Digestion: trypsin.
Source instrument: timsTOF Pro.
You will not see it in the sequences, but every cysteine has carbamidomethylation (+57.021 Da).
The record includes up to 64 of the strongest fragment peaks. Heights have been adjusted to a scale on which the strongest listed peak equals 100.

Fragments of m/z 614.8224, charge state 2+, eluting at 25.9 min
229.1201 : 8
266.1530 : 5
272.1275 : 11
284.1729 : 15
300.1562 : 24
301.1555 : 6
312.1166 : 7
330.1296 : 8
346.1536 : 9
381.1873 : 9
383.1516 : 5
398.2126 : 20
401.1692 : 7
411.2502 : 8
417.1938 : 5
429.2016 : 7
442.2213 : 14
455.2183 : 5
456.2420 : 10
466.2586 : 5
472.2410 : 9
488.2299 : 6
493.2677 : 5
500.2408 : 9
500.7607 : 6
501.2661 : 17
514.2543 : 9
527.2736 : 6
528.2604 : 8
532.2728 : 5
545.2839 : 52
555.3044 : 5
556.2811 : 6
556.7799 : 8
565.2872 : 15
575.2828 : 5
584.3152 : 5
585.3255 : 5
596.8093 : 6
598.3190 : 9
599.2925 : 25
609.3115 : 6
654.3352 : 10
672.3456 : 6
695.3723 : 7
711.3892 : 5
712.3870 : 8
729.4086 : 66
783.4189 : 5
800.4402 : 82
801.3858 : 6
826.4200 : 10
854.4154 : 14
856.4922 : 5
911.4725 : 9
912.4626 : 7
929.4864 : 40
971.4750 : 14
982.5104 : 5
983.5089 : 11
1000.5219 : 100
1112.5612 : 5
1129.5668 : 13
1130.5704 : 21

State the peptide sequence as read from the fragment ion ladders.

With a charge of 2+, the precursor at m/z 614.8224 amounts to 1227.630 Da as a neutral molecule.

The y series goes from the C-terminus, and its starting value is water plus a proton (19.018):
y2 284.1729: +265.1551 = possibly H + K
y3 398.2126: +114.0397 = N
y4 545.2839: +147.0713 = F
y6 729.4086: +184.1247 = possibly A + L/I
y7 800.4402: +71.0316 = A
y8 929.4864: +129.0462 = E
y9 1000.5219: +71.0355 = A
y10 1129.5668: +129.0449 = E
Taking the last y ion from MH+ leaves 99.07 = V

From the N-terminus, the b series, with one proton (1.007) as its origin:
b2 229.1201: +228.1128 = possibly D + L/I, or E + V, or M + P
b3 300.1562: +71.0361 = A
b4 429.2016: +129.0454 = E
b5 500.2408: +71.0392 = A

Sequence with mass gaps: VEAEA[184.1247 Da]FN[265.1551 Da].

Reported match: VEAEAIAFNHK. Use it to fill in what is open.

184.1247 Da is IA, whose residues add up to 184.121.
265.1551 Da is HK, whose residues add up to 265.154.
Total: 1227.625 Da calculated, 1227.630 Da from the precursor.

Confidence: 0.99
What each peak is:
  229.1201 b2
  284.1729 y2
  300.1562 b3
  330.1296 EAE internal
  381.1873 y3-NH3
  398.2126 y3
  401.1692 EAEA internal
  429.2016 b4
  456.2420 y8-H2O^2
  472.2410 a5
  500.2408 b5
  500.7607 y9^2
  527.2736 y4-H2O
  528.2604 y4-NH3
  545.2839 y4
  556.2811 y10-H2O^2
  556.7799 y10-NH3^2
  565.2872 y10^2
  599.2925 y5-NH3
  712.3870 y6-NH3
  729.4086 y6
  783.4189 y7-NH3
  800.4402 y7
  911.4725 y8-H2O
  912.4626 y8-NH3
  929.4864 y8
  982.5104 y9-H2O
  983.5089 y9-NH3
  1000.5219 y9
  1129.5668 y10